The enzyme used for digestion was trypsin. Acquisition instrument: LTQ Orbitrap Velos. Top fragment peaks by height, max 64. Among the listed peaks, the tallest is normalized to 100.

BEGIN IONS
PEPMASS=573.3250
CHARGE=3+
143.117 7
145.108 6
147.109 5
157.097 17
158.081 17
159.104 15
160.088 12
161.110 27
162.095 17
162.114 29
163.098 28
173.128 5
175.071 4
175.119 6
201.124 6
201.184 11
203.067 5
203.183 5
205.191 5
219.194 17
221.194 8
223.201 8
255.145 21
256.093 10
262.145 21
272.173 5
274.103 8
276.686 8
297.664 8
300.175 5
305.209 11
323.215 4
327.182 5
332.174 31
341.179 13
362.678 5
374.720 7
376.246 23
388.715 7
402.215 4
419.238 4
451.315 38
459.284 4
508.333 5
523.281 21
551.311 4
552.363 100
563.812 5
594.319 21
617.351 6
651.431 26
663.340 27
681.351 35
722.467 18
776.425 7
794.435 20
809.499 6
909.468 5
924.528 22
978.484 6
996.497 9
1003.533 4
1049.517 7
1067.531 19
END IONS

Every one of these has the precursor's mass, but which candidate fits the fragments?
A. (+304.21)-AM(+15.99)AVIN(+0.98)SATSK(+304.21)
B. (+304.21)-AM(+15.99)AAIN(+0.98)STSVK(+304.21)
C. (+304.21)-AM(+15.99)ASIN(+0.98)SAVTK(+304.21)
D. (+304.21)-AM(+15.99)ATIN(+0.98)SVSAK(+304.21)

C

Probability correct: 99%
Fragment ions:
451.315,y(1)
552.363,y(2)
276.686,y(2)^2
651.431,y(3)
722.467,y(4)
809.499,y(5)
924.528,y(6)
376.246,b(1)
523.281,b(2)
594.319,b(3)
681.351,b(4)
794.435,b(5)
909.468,b(6)
996.497,b(7)
1067.531,b(8)
459.284,b(2)-CH4SO
617.351,b(4)-CH4SO
663.340,b(4)-H2O
776.425,b(5)-H2O
978.484,b(7)-H2O
1003.533,b(8)-CH4SO
1049.517,b(8)-H2O
173.128,int SI-CO
175.071,int N(+0.98)S-CO
201.124,int SI
203.067,int N(+0.98)S
256.093,int N(+0.98)SA-H2O
274.103,int N(+0.98)SA
305.209,intact tag